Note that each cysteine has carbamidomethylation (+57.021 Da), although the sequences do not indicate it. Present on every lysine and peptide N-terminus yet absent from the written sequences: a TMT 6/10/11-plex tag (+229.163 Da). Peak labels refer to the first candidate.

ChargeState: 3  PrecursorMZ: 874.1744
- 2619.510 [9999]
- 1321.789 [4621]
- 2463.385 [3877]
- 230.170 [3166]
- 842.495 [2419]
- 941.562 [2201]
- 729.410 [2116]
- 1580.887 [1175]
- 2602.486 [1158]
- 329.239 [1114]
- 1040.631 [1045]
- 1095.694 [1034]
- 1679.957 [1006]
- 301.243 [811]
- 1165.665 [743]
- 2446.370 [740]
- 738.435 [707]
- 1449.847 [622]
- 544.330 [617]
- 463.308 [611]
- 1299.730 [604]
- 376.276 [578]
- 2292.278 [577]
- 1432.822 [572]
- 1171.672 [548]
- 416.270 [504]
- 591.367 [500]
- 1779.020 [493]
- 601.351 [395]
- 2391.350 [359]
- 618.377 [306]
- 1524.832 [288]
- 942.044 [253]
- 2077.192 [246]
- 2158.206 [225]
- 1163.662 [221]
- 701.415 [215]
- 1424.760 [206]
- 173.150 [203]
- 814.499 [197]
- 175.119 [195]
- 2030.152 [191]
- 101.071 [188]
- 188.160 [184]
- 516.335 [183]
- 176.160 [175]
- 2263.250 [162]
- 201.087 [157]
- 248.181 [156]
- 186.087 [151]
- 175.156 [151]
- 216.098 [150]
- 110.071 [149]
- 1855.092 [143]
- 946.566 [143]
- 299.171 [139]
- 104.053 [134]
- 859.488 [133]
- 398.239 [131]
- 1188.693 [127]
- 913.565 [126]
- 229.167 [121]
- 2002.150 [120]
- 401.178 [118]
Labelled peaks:
mz,ion
1321.789,y(7)
230.170,whole tag
842.495,b(6)
941.562,b(7)
729.410,b(5)
1580.887,y(9)
329.239,b(1)
1040.631,b(8)
1095.694,y(5)
1679.957,y(10)
301.243,a(1)
738.435,y(4)
1449.847,y(8)
544.330,b(3)
463.308,y(2)
1299.730,b(10)
376.276,y(1)
2292.278,y(16)
1432.822,y(8)-NH3
1171.672,b(9)
416.270,b(2)
591.367,y(3)
1779.020,y(11)
601.351,b(4)
942.044,b(13) 2+
2077.192,y(14)
2158.206,b(15)
701.415,a(5)
814.499,a(6)
2030.152,b(14)
101.071,imm. Q
516.335,a(3)
186.087,int(QG)
216.098,int(SQ)
946.566,y(12) 2+
299.171,int(GQL)
104.053,imm. M
859.488,int(PEKFQ)
398.239,int(GQLV)
913.565,a(7)
2002.150,y(13)-H2O
401.178,int(SQGQ)
Likeliest peptide: VSQGQLVVMQPEKFQSK (prob. 99%)
Calculated monoisotopic mass: 2619.5027 Da
Mass error: -0.5 ppm
Bonds covered: 15 of 16
Source protein: Protein disulfide-isomerase A4 (PDIA4, P13667)
Position in protein: 350-366
Species: Homo sapiens

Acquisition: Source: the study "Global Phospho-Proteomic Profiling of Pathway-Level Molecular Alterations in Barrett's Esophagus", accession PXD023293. The specimen is from Homo sapiens. The sample: material: esophageal biopsy; multiplexed: Barrett's esophagus, paired adjacent normal and non-Barrett's control biopsies. Proteolysis was carried out with trypsin. The experiment used Q Exactive HF-X as its mass spectrometer. Fragment m/z values are singly charged equivalents where a charge could be assigned, and as recorded otherwise.